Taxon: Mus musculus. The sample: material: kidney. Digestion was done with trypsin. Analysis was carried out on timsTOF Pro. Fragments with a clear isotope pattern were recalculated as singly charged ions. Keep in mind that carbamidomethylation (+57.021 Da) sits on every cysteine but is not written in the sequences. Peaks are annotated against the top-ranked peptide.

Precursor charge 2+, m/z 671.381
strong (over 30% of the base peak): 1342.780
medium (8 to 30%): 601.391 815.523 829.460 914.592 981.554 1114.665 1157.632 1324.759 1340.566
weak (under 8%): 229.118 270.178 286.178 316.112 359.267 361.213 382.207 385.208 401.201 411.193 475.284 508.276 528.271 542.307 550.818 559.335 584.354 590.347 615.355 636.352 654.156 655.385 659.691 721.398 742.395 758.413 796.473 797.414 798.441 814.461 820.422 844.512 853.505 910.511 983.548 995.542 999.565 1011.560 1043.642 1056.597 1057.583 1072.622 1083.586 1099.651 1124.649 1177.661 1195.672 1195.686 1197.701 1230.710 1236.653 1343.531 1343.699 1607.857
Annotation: [(361.213, "y2"), (508.276, "y3"), (758.413, "y5"), (829.460, "y6"), (999.565, "y8"), (1056.597, "y9"), (1157.632, "y10"), (286.178, "b3"), (721.398, "b8"), (981.554, "b10"), (1195.686, "b11"), (382.207, "b5-H2O"), (1177.661, "b11-H2O")]
Suggested sequence: ALTGGIAHLFK(hib)Q
Confidence in the match: 0.90
Next best: nothing close
Formula: C62H100N16O17 | Calculated monoisotopic mass: 1340.7452 Da | Matched intensity: 21% | Bond coverage: 9 of 11 | Species: Mus musculus | Precursor neutral mass: 1340.747 Da